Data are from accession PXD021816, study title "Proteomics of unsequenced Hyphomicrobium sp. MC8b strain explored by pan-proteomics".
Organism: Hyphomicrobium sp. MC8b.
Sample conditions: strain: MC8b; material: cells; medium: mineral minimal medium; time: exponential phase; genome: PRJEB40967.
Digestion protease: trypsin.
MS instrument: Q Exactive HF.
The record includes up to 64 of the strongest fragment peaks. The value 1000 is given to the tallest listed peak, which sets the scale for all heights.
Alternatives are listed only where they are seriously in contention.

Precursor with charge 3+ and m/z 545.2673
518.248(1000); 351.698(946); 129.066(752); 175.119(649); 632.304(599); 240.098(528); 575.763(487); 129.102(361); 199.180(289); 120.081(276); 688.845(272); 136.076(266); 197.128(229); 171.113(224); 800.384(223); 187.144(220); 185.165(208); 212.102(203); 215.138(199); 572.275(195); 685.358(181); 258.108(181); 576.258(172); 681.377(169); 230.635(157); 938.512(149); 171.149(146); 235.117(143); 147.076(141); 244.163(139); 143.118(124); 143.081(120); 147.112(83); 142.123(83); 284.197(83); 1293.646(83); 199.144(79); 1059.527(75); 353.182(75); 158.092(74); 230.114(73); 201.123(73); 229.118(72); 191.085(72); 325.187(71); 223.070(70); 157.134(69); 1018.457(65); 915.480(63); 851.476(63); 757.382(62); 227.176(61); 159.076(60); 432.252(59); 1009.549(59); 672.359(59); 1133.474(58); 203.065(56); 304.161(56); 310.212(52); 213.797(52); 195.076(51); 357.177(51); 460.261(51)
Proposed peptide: EQILDSMDIERER
Assignment confidence: firm
Alternatives: none
Mods: none
Chemical formula: C66H112N20O26S
Theoretical neutral mass: 1632.7777 Da
Mass error: +1.4 ppm
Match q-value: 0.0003
From protein: Elongation factor 4 (lepA, A0A1I7MU48)
Position in protein: 41-53
Annotation:
518.248(1000) <y8++>; 351.698(946) <y5++>; 129.066(752) <?>; 175.119(649) <y1>; 632.304(599) <y10++>; 240.098(528) <b2-H2O>; 575.763(487) <y9++>; 129.102(361) <?>; 199.180(289) <IL-CO internal>; 120.081(276) <?>; 688.845(272) <y11++>; 136.076(266) <?>; 197.128(229) <?>; 171.113(224) <?>; 800.384(223) <y6-NH3>; 187.144(220) <?>; 185.165(208) <?>; 212.102(203) <?>; 215.138(199) <?>; 572.275(195) <y4-NH3>; 685.358(181) <y5-NH3>; 258.108(181) <b2>; 576.258(172) <?>; 681.377(169) <?>; 230.635(157) <y3++>; 938.512(149) <?>; 171.149(146) <?>; 235.117(143) <?>; 147.076(141) <?>; 244.163(139) <?>; 143.118(124) <?>; 143.081(120) <?>; 147.112(83) <?>; 142.123(83) <?>; 284.197(83) <?>; 1293.646(83) <?>; 199.144(79) <?>; 1059.527(75) <?>; 353.182(75) <b3-H2O>; 158.092(74) <y1-NH3>; 230.114(73) <a2>; 201.123(73) <LD-CO internal>; 229.118(72) <LD internal>; 191.085(72) <?>; 325.187(71) <?>; 223.070(70) <?>; 157.134(69) <?>; 1018.457(65) <y8-NH3>; 915.480(63) <?>; 851.476(63) <?>; 757.382(62) <?>; 227.176(61) <IL internal>; 159.076(60) <?>; 432.252(59) <?>; 1009.549(59) <?>; 672.359(59) <?>; 1133.474(58) <?>; 203.065(56) <DS internal>; 304.161(56) <y2>; 310.212(52) <?>; 213.797(52) <?>; 195.076(51) <?>; 357.177(51) <?>; 460.261(51) <y3>